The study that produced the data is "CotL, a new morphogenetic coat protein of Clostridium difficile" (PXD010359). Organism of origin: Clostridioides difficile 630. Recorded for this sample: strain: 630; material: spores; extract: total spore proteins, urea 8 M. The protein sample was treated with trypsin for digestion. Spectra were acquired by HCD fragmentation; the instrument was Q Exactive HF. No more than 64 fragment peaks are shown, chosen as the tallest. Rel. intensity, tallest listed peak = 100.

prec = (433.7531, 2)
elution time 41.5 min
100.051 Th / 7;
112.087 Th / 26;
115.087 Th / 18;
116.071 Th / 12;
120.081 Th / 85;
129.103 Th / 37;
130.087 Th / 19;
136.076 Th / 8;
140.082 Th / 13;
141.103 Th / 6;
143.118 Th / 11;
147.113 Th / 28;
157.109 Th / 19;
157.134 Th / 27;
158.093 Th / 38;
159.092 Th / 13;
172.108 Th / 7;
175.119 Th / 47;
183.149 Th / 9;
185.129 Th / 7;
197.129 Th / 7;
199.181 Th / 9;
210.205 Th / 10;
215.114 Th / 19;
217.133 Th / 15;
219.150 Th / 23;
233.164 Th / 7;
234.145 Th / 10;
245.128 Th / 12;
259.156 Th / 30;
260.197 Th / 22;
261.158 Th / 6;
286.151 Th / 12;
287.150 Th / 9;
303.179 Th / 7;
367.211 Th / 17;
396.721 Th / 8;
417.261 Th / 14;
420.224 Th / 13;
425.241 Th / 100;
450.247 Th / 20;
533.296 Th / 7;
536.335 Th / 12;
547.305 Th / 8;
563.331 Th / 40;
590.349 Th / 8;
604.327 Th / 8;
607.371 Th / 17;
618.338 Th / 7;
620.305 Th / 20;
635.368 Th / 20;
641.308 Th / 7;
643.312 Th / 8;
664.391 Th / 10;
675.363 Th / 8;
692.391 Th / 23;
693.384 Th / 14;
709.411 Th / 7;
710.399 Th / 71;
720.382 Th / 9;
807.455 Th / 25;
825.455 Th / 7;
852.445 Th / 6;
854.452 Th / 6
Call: RFLFAGR, high, 99%
Elemental formula: C41H63N13O8; Calculated monoisotopic mass: 865.4923 Da; Error: -0.7 ppm; Matched intensity: 53%; Species: Clostridioides difficile
Peaks accounted for: immonium R-17 = 112.09; immonium F = 120.08; y_1-18 = 157.11; y_1-17 = 158.09; y_1 = 175.12; y_2-17 = 215.11; int. FL-28 = 233.16; int. FL = 261.16; y_3-17 = 286.15; b_2-17 = 287.15; y_3 = 303.18; b_3 = 417.26; precursor-17^2 = 425.24; y_4 = 450.25; b_4-17 = 547.31; y_5 = 563.33; a_5 = 607.37; b_5-17 = 618.34; b_5 = 635.37; a_6 = 664.39; b_6-17 = 675.36; b_6 = 692.39; y_6 = 710.40